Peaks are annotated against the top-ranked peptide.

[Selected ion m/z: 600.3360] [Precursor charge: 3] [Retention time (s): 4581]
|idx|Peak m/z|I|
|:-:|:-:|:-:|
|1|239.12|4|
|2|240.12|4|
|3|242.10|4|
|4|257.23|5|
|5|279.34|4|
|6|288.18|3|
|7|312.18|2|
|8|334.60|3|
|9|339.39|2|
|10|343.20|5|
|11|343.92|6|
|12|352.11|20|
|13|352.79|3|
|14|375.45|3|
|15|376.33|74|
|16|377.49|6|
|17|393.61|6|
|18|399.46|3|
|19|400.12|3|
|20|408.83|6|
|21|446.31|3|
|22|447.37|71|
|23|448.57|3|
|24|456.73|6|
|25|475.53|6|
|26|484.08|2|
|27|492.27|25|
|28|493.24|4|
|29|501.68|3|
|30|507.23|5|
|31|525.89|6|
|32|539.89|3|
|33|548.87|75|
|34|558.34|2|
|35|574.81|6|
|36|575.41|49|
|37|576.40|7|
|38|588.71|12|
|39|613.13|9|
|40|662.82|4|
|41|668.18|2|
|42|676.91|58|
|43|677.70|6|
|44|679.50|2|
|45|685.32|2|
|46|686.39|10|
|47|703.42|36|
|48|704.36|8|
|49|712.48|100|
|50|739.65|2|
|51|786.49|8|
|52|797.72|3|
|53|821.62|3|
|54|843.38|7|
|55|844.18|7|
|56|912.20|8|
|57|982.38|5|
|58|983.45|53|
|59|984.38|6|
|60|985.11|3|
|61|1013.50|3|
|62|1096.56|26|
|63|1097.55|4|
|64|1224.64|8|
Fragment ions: y3++ (288.18), b1 (343.20), y4++ (352.11), y1 (376.33), y1 M+1 (377.49), y2 (447.37), b6++ (456.73), b7++ (492.27), b8++ (548.87), y3 (575.41), y3 M+1 (576.40), b9++ (613.13), b10++ (676.91), y4-NH3 (686.39), y4 (703.42), y4 M+1 (704.36), b11++ (712.48), b7 (983.45), b7 M+1 (984.38), b8 (1096.56), b8 M+1 (1097.55), b9 (1224.64)
Candidate: [TMT6plex]-LN[Ammonia-loss]DLEDALQQAK[TMT6plex]
P(correct): 70%
Could also be: none close

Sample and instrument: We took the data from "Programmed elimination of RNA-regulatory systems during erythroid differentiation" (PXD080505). Organisms in this study: Homo sapiens and Mus musculus. Sample details: material: sorted blood reticulocytes; method: TMT multiplexed, SPS-MS3 with FAIMS; fraction: BPRP fraction 07. The protease used was trypsin. Fragmentation: CID. Fragment masses are of low resolution, good to about 0.5 m/z.